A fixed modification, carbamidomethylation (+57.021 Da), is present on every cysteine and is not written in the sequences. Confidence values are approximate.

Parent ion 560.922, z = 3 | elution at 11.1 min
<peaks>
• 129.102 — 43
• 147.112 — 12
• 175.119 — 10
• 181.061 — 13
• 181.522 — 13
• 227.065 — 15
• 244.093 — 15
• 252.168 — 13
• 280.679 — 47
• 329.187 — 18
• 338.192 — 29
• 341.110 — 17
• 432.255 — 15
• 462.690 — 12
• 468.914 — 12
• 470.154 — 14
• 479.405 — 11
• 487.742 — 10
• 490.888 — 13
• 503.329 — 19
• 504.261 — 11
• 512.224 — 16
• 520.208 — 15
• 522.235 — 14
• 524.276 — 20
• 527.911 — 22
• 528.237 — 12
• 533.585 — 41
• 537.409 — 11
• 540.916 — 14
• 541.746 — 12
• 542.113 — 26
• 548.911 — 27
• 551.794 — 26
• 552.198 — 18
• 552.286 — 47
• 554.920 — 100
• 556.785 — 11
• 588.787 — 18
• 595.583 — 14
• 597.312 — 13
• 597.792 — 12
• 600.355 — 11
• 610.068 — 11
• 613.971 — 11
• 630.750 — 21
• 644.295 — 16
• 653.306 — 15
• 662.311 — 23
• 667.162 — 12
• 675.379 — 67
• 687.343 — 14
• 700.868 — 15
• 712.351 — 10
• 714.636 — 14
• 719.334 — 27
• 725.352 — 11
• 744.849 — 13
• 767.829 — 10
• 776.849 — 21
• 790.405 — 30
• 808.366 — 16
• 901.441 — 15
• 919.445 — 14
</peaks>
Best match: QDNEM(+15.99)KEDN(+0.98)GSIRK
How sure: 0.98
Could also be: n/a
Molecular formula: C65H109N21O29S | Theoretical neutral mass: 1679.7421 Da | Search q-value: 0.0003 | From protein: AB hydrolase-1 domain-containing protein (KIW84_052192, A0A9D4WPN5) | Residues: 253-266 | Organism: Pisum sativum | Stretches of unproven order: S11-R13
Identified fragments: 129.102 y1-H2O | 147.112 y1 | 227.065 b2-NH3 | 244.093 b2 | 252.168 y4++ | 280.679 y5++ | 329.187 y6-H2O++ | 338.192 y6++ | 341.110 b3-NH3 | 470.154 b4-NH3 | 503.329 y4 | 520.208 internal M(+15.99)KED | 524.276 y9++ | 552.198 b9-H2O++ | 554.920 precursor-H2O+++ | 588.787 y10-H2O++ | 597.792 y10++ | 653.306 y11-H2O++ | 662.311 y11++ | 675.379 y6 | 719.334 y12++ | 744.849 y13-CH4SO++ | 767.829 b13++ | 776.849 y13++ | 790.405 y7 | 901.441 y8-H2O | 919.445 y8

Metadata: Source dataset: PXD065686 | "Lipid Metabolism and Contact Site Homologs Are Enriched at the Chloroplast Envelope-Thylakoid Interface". Sample species: Lathyrus oleraceus. Sample conditions: material: chloroplast membrane fraction; extract: sucrose gradient membrane fraction, in-gel tryptic digest. Protease used: trypsin. MS used: Orbitrap Eclipse.